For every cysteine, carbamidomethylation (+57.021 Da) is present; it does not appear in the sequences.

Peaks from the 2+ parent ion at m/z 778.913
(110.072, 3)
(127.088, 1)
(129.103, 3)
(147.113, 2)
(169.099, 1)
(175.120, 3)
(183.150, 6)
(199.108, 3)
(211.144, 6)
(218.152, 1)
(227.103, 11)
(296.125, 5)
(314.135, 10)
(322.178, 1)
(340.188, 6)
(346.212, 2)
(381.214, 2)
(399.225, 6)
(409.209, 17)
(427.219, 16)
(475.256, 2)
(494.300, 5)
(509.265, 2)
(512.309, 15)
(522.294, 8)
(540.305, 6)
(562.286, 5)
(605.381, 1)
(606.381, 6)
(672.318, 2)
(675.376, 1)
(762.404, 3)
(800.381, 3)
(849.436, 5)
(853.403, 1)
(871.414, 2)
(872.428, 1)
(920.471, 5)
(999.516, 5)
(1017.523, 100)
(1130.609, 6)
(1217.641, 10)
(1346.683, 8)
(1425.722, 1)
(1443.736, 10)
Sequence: LPESLPASSLSEQAK
How sure: high, 99%
Elemental formula: C67H113N17O25 | Measured neutral mass: 1555.811 Da | Order not shown by the fragments: none
Fragment annotation: 1017.52: y10; 409.21: b4-H2O; 427.22: b4; 512.31: a5; 227.10: internal-PE; 1443.74: y14; 314.14: internal-PES; 1217.64: y12; 522.29: b5-H2O; 1346.68: y13; 540.31: b5; 211.14: b2; 399.23: a4; 1130.61: y11; 340.19: b3; 183.15: a2; 920.47: y9; 849.44: y8; 296.13: internal-PES-H2O; 562.29: y5; 999.52: y10-H2O; 762.40: y7; 199.11: internal-PE-CO; 129.10: y1-H2O; 509.27: y10²⁺; 147.11: y1; 346.21: y3; 475.26: y4; 1425.72: y14-H2O; 169.10: internal-PA; 675.38: y6; 322.18: b3-H2O; 218.15: y2

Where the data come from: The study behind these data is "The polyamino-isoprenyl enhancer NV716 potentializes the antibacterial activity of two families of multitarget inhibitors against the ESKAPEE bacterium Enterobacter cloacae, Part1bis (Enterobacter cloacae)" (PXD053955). Source species: Enterobacter cloacae. Conditions of this sample: strain: ATCC 23355; material: cell lysate; extract: streptavidin enrichment of click-labelled proteins. The enzyme used for digestion was trypsin. Instrument: Q Exactive Plus. Where isotope peaks gave a fragment's charge, it was converted to its singly charged m/z.